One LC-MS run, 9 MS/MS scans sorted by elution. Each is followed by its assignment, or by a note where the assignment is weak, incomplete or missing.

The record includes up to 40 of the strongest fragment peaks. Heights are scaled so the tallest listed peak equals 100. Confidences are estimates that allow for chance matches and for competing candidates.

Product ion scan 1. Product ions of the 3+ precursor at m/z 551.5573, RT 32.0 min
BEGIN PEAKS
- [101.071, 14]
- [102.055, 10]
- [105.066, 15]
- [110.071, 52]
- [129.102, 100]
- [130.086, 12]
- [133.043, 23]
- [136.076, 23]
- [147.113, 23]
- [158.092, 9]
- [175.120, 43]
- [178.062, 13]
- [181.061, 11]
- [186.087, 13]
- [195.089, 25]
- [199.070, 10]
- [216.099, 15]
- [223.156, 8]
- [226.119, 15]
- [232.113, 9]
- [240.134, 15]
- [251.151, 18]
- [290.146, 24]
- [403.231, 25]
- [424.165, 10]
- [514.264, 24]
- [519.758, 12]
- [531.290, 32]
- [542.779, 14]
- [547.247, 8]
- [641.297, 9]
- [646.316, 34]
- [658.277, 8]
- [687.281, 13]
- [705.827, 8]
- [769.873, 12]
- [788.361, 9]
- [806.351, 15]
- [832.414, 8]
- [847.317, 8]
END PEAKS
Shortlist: {"SQGHYNC[Carbamidomethyl]C[Carbamidomethyl]DQIDR": 0.99}
Calculated monoisotopic mass: 1651.6467 Da | Mass error: +2.0 ppm | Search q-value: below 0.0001 | Precursor neutral mass: 1651.650 Da
Peak labels:
- imm. Q, 101.071
- imm. H, 110.071
- imm. C(cam), 133.043
- imm. Y, 136.076
- y1-17, 158.092
- y1, 175.120
- int QG, 186.087
- int GH, 195.089
- b2-17, 199.070
- b2, 216.099
- y2, 290.146
- y3, 403.231
- b7(2+), 424.165
- y4-17, 514.264
- y4, 531.290
- y5, 646.316
- b6, 687.281
- y6, 806.351
- b7, 847.317

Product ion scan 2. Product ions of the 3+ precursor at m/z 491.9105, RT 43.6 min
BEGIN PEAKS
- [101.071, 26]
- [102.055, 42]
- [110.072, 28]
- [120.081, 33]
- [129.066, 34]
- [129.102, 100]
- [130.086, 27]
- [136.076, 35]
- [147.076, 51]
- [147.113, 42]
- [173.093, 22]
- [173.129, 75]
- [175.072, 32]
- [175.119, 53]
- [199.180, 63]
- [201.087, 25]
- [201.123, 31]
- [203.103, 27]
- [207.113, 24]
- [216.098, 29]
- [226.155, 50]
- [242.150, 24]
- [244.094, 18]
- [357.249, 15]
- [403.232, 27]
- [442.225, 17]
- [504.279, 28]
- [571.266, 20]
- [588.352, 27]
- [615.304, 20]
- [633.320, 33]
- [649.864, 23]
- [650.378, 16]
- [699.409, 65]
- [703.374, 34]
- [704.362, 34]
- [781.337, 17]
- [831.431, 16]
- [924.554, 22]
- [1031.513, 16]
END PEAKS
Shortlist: {"LQEAEQAAETANAK": 0.99}
Calculated monoisotopic mass: 1472.7107 Da | Mass error: -0.7 ppm | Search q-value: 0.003 | Precursor neutral mass: 1472.710 Da
Peak labels:
- imm. Q, 101.071
- imm. E, 102.055
- y1-18, 129.102
- y1-17, 130.086
- y1, 147.113
- y2-17, 201.123
- b2, 242.150
- y4, 403.232
- b4, 442.225
- y5, 504.279
- b5, 571.266
- y6-18, 615.304
- y6, 633.320
- y7, 704.362

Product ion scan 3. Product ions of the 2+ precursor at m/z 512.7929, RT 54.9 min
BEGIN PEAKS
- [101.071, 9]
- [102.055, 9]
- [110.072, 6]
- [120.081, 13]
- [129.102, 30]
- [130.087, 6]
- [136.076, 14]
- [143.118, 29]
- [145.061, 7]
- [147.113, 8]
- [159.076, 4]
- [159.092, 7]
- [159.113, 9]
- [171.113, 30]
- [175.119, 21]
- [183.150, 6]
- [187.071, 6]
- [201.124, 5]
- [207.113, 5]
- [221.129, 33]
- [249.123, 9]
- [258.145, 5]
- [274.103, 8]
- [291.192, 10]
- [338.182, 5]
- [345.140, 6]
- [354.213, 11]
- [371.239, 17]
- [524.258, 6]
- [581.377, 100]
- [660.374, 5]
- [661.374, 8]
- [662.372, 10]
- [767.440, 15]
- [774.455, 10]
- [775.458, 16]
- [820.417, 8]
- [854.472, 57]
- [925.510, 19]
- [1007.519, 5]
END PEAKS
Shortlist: {"VASGEPLPVR": 0.99}
Calculated monoisotopic mass: 1023.5713 Da | Mass error: -0.0 ppm | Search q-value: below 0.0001 | Precursor neutral mass: 1023.571 Da
Peak labels:
- imm. E, 102.055
- a2, 143.118
- int SG, 145.061
- int AS, 159.076
- b2, 171.113
- y1, 175.119
- int GE, 187.071
- b3, 258.145
- int SGE, 274.103
- y5(2+), 291.192
- int ASGE, 345.140
- y3-17, 354.213
- y3, 371.239
- y5, 581.377
- y7, 767.440
- y8, 854.472
- y9, 925.510

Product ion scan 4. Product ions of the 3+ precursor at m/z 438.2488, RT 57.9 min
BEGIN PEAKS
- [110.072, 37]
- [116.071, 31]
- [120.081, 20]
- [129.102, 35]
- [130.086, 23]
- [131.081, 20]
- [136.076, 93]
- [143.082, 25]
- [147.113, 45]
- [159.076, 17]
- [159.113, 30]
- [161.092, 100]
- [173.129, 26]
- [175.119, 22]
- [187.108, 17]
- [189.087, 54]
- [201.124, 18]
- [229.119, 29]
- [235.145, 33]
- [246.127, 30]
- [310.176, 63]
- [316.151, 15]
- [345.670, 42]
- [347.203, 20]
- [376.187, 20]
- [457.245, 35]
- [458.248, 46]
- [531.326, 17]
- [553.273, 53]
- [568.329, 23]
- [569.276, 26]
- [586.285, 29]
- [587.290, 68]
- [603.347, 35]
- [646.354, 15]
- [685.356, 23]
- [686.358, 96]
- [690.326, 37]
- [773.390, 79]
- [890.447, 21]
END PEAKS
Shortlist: {"IRSPNVDALATR": 0.90}
Calculated monoisotopic mass: 1311.7259 Da | Mass error: -1.0 ppm | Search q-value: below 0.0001 | Precursor neutral mass: 1311.725 Da
Peak labels:
- y1, 175.119
- y3, 347.203
- y5, 531.326
- y6, 646.354

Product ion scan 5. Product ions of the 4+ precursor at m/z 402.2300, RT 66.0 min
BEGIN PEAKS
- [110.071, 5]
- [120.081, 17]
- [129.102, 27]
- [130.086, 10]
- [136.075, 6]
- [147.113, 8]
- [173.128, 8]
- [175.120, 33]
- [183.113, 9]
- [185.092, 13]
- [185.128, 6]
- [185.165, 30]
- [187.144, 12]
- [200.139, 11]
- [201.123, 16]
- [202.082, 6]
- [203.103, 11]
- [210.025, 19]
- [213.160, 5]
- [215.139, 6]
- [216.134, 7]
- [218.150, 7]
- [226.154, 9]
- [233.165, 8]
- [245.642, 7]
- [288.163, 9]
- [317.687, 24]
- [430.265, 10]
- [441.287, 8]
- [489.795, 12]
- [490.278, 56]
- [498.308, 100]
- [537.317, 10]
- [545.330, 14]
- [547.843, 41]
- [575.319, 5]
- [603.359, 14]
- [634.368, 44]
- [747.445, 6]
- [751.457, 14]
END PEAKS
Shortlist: {"SKITLNSDIPFSKR": 0.99}
Calculated monoisotopic mass: 1604.8886 Da | Mass error: +1.4 ppm | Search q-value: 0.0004 | Precursor neutral mass: 1604.891 Da
Peak labels:
- imm. F, 120.081
- y1, 175.120
- b2, 216.134
- y7(3+), 288.163
- y5(2+), 317.687
- b4, 430.265
- y4, 537.317
- y5, 634.368
- y6, 747.445

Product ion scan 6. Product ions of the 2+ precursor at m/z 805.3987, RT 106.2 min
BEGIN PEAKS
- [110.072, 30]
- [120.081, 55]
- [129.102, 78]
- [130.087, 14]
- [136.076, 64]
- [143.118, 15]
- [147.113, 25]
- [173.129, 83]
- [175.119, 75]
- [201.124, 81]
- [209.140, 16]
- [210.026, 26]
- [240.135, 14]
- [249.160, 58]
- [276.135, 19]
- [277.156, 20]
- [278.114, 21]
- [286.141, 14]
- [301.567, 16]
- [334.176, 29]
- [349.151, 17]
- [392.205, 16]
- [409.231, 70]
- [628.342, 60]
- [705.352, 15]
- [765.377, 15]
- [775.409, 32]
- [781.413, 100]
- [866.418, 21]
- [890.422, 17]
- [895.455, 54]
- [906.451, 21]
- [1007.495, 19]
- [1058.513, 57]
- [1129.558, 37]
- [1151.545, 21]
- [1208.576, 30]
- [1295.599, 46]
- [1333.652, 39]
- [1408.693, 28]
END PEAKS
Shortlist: {"LYGFAYNPFQPHR": 0.99}
Calculated monoisotopic mass: 1608.7837 Da | Mass error: -0.6 ppm | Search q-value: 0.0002 | Precursor neutral mass: 1608.783 Da
Peak labels:
- imm. H, 110.072
- imm. F, 120.081
- imm. Y, 136.076
- y1, 175.119
- a2, 249.160
- int FQ, 276.135
- b2, 277.156
- int YN, 278.114
- b3, 334.176
- int AYN, 349.151
- y3-17, 392.205
- y3, 409.231
- y6, 781.413
- y7, 895.455
- y8, 1058.513
- y9, 1129.558
- y11, 1333.652

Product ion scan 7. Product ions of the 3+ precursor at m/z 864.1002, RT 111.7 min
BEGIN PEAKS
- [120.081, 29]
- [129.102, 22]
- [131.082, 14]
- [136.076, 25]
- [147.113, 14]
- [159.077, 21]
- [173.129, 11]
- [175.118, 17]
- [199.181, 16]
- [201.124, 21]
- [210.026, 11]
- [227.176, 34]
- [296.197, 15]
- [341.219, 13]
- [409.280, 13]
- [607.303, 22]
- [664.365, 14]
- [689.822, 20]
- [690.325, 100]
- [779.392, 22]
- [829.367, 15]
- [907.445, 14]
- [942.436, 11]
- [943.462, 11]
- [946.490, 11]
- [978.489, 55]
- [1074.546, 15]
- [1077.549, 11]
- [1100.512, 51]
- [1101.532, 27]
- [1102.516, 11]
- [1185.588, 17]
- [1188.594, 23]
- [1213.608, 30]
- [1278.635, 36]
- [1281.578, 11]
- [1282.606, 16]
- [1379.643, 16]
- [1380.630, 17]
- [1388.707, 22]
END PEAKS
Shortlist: {"SALDMRPNTNIVGGSVAQDFQLEK": 0.90}
Calculated monoisotopic mass: 2589.2857 Da | Mass error: -2.7 ppm | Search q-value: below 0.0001 | Precursor neutral mass: 2589.279 Da
Peak labels:
- imm. F, 120.081
- y1-18, 129.102
- a2, 131.082
- y1, 147.113
- b2, 159.077
- b11(2+), 607.303
- y5, 664.365
- y6, 779.392
- y7, 907.445
- y8, 978.489
- y9, 1077.549
- b10, 1100.512
- b21(2+), 1101.532
- b11, 1213.608
- y12, 1278.635

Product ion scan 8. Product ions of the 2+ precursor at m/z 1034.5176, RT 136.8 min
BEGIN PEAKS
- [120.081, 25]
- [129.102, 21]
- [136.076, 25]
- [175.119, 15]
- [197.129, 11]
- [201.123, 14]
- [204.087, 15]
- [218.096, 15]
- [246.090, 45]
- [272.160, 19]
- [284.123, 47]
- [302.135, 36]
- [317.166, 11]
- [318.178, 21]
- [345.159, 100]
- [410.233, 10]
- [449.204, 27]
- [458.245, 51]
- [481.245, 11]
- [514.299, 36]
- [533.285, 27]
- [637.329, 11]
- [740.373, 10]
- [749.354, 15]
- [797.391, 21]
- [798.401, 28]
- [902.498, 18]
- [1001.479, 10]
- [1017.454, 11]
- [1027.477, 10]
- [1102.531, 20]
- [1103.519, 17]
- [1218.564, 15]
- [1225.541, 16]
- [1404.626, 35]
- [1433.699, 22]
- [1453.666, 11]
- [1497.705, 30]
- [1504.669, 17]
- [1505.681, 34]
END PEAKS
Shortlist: {"NMVIIPEMIGSM[Oxidation]VGVYNGK": 0.80, "NMVIIPEM[Oxidation]IGSMVGVYNGK": 0.10}
Precursor neutral mass: 2067.021 Da
Peak labels, assuming the first:
- y1-18, 129.102
- imm. Y, 136.076
- a2, 218.096
- b2, 246.090
- a3, 317.166
- y3, 318.178
- b3, 345.159
- b4, 458.245
- y4, 481.245
- y6, 637.329
- y14(2+), 749.354
- y15-17(2+), 797.391
- y10, 1027.477
- y14-64, 1433.699
- y14, 1497.705

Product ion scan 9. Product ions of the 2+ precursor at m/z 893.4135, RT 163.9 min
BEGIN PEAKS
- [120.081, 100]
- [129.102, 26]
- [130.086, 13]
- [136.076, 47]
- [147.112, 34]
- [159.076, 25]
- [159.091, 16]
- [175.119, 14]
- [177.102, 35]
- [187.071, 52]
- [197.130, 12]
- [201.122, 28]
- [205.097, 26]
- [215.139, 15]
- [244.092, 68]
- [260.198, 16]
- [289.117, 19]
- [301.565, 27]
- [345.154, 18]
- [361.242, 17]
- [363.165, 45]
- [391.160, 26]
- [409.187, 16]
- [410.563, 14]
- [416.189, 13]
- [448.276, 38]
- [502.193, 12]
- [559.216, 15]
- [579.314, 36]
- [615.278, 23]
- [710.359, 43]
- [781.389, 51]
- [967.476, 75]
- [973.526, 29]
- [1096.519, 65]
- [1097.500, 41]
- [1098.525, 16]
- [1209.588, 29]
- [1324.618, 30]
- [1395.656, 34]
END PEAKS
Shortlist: {"GEGFADLEWAMMSTIK": 0.99}
Calculated monoisotopic mass: 1784.8113 Da | Mass error: +0.6 ppm | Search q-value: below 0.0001 | Precursor neutral mass: 1784.812 Da
Peak labels:
- imm. F, 120.081
- y1-18, 129.102
- y1-17, 130.086
- y1, 147.112
- a2, 159.076
- imm. W, 159.091
- int GF-28, 177.102
- b2, 187.071
- int GF, 205.097
- int TI, 215.139
- b3, 244.092
- y2, 260.198
- y3, 361.242
- a4, 363.165
- b4, 391.160
- y4, 448.276
- b6-18, 559.216
- y5, 579.314
- y6, 710.359
- y7, 781.389
- y8, 967.476
- y9, 1096.519
- y10, 1209.588
- y11, 1324.618
- y12, 1395.656

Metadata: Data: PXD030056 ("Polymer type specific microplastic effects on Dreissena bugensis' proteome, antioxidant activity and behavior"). The analysed material came from Dreissena rostriformis bugensis. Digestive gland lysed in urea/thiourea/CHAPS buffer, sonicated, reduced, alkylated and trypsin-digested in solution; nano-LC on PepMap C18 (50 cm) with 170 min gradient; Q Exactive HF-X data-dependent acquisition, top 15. Recorded for this sample: material: digestive gland. The peptides come from proteins digested with trypsin. Analysis was carried out on Q Exactive HF-X.